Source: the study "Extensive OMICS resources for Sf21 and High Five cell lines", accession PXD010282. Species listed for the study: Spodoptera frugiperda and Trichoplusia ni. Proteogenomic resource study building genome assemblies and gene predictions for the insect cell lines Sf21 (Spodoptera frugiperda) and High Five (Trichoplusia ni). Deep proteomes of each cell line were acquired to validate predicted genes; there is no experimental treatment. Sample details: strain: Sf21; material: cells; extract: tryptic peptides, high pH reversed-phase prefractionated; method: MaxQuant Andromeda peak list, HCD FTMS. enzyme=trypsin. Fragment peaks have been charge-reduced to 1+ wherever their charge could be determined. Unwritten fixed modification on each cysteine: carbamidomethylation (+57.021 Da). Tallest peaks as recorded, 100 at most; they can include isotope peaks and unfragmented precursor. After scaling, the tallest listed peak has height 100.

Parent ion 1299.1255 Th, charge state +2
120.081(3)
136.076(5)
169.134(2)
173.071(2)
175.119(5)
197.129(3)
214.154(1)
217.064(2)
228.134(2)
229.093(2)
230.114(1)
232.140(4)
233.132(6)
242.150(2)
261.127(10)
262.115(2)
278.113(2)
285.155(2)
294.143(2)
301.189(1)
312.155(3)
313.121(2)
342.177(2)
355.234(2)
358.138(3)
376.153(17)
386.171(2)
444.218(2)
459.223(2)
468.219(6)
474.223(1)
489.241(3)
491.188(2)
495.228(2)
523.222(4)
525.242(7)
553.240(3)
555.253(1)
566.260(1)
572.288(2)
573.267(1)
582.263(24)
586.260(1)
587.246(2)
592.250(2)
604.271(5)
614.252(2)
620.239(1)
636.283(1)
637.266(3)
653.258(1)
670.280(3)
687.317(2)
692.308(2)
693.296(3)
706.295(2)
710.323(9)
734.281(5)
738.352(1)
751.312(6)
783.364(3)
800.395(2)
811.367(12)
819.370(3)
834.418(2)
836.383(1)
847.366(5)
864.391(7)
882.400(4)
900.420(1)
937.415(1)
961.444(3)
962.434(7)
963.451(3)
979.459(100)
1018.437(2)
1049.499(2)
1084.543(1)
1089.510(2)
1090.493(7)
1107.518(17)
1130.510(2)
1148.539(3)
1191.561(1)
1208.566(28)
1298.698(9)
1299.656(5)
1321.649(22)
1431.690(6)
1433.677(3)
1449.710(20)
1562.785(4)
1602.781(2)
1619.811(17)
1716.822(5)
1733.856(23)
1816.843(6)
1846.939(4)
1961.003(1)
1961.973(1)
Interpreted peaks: -
Candidate: not identified